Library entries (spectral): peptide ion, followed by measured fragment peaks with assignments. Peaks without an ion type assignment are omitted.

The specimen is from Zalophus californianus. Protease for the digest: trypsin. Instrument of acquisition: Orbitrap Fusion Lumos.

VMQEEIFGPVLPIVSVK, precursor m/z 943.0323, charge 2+
(169.133,7) <int(PV-CO)>
(183.149,9) <int(LP-CO)>
(197.128,9) <int(PV)>
(203.121,18) <a2>
(211.144,12) <int(LP)>
(231.116,10) <b2>
(241.082,12) <int(EE-H2O)>
(254.150,9) <int(GPV)>
(258.109,24) <int(QE)>
(259.093,12) <int(EE)>
(260.106,22) <int(MQ)>
(310.213,24) <int(PVL)>
(333.214,20) <y3>
(359.175,20) <b3>
(367.236,8) <int(GPVL)>
(369.141,11) <int(QEE-H2O)>
(372.179,9) <int(EEI)>
(387.152,29) <int(QEE)>
(389.150,14) <int(MQE)>
(397.245,9) <int(PIVS)>
(432.282,19) <y4>
(488.219,15) <b4>
(518.194,16) <int(MQEE)>
(617.263,16) <b5>
(642.421,100) <y6>
(755.505,22) <y7>
(951.628,40) <y9>
(1008.650,69) <y10>
(1155.719,64) <y11>
(1268.804,19) <y12>
(1397.852,8) <y13>
Confidence: 99%

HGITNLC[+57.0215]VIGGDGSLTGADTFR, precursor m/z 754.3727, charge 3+
(173.128,22) <int(SL-CO)>
(175.119,29) <y1>
(201.123,21) <int(SL)>
(423.236,32) <y3>
(523.263,28) <b5>
(538.267,15) <y4>
(636.348,50) <b6>
(666.323,76) <y6>
(767.371,100) <y7>
(796.380,61) <b7>
(867.454,17) <a8>
(880.456,35) <y8>
(895.448,86) <b8>
(967.489,13) <y9>
(1008.532,37) <b9>
(1024.508,41) <y10>
(1139.534,13) <y11>
(1196.557,22) <y12>
(1235.570,20) <y13-H2O>
(1253.581,79) <y13>
(1363.646,13) <b14-H2O>
(1366.665,22) <y14>
Confidence: 99%

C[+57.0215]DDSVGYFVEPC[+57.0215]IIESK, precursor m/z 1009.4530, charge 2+
(234.145,12) <y2>
(258.091,25) <int(PC[+57.0215])>
(276.065,29) <b2>
(345.178,13) <y3-H2O>
(363.188,11) <y3>
(368.161,9) <int(GYF)>
(371.175,37) <int(PC[+57.0215]I)>
(391.092,36) <b3>
(460.113,42) <b4-H2O>
(476.271,21) <y4>
(478.125,26) <b4>
(484.259,17) <int(PC[+57.0215]II)>
(559.182,8) <b5-H2O>
(589.353,9) <y5>
(613.303,16) <int(PC[+57.0215]IIE)>
(846.437,100) <y7>
(957.471,11) <y8-H2O>
(975.477,23) <y8>
(1074.555,15) <y9>
(1221.614,21) <y10>
(1441.701,26) <y12>
Confidence: 99%